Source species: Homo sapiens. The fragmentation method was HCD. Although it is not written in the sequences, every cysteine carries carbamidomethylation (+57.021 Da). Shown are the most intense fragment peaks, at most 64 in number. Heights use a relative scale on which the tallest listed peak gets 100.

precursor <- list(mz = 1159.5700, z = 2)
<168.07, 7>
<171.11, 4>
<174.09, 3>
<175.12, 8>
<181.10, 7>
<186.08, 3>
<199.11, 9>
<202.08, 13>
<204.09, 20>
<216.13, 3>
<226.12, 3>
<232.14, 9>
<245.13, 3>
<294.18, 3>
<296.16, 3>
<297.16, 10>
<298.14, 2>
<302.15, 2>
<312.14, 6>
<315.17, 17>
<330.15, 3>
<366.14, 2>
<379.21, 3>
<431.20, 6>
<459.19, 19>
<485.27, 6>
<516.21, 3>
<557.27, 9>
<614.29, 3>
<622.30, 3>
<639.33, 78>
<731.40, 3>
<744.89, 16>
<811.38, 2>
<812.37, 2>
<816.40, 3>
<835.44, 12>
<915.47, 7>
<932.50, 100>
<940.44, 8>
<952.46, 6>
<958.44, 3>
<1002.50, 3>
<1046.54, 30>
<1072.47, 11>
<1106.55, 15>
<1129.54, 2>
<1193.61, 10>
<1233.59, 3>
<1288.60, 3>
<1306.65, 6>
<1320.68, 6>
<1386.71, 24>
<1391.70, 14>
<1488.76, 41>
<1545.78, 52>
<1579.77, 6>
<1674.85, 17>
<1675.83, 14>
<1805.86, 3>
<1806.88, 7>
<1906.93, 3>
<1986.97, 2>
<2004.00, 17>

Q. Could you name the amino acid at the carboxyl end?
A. R, arginine.

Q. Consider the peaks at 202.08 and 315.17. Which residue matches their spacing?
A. The interval measures 113.09 and matches leucine or isoleucine (L/I), residue mass 113.08.

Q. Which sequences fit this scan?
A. NSLPTMEGPPTFNPPVPYFGR (secure)

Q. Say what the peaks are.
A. 932.50 y8, 639.33 y5, 1545.78 y14, 1488.76 y13, 1046.54 y9, 459.19 internal-PTME, 315.17 b3, 1674.85 y15, 2004.00 y18, 744.89 y13²⁺, 1391.70 y12, 202.08 b2, 835.44 y7, 297.16 b3-H2O, 1193.61 y10, 557.27 internal-PPTFN, 232.14 y2, 199.11 internal-PT, 175.12 y1, 915.47 y8-NH3, 181.10 internal-PT-H2O, 312.14 internal-PTM-H2O, 171.11 internal-PT-CO, 296.16 internal-PPT, 1906.93 y17, 330.15 internal-PTM, 622.30 y5-NH3, 516.21 internal-PTMEG, 1002.50 y18²⁺, 294.18 internal-PPV, 1805.86 y16, 174.09 a2, 379.21 y3, 298.14 b3-NH3, 812.37 b8-H2O, 1986.97 y18-NH3

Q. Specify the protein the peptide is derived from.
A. Galectin-4 (LGALS4, P56470), residues 177 to 197.

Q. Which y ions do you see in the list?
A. y1, y2, y3, y5, y7, y8, y9, y10, y12, y13, y14, y15, y16, y17 and y18.

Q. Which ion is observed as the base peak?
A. You are looking at y8 at m/z 932.50, which corresponds to the last 8 residues (PPVPYFGR), charge 1+.